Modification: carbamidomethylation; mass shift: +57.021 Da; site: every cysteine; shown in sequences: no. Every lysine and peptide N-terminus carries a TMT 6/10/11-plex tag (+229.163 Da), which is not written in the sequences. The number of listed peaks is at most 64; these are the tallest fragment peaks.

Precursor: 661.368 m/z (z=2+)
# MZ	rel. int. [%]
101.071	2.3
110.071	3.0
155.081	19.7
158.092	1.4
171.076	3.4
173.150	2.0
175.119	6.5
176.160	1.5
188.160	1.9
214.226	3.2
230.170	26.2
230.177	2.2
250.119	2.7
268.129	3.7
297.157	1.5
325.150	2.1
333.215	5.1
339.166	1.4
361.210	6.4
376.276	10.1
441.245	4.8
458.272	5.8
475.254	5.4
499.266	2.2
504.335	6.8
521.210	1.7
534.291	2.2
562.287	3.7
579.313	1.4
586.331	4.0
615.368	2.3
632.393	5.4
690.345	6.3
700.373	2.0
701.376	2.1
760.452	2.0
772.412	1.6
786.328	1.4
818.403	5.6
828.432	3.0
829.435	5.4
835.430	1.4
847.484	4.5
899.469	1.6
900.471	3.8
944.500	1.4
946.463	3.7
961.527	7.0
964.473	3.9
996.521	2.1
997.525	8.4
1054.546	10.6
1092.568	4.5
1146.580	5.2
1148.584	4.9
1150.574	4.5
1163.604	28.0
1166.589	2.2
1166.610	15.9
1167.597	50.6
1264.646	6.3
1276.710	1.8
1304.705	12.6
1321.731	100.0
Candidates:
- MNSQQQK: firm
Formula: C49[13C]8H98N14[15N]2O17S | Calculated mass: 1320.7226 Da | Intensity explained: 44% | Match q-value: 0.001 | Organism: Homo sapiens | Observed mass: 1320.721 Da
Identified fragments:
precursor 1321.731
whole tag 230.170
y1 376.276
y6 961.527
y2 504.335
b1 361.210
b4 690.345
b5 818.403
b2 475.254
y3 632.393
a1 333.215
y5 847.484
b3 562.287
b6 946.463
imm. Q 101.071
y3-NH3 615.368
a3 534.291
y4 760.452
y6-NH3 944.500

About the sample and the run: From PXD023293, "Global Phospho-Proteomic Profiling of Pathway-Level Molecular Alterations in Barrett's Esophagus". Species: Homo sapiens. Recorded for this sample: material: esophageal biopsy; multiplexed: Barrett's esophagus, paired adjacent normal and non-Barrett's control biopsies. Cleavage enzyme: trypsin. Measured on Q Exactive HF-X. Note that fragments of known charge are reported as if singly charged.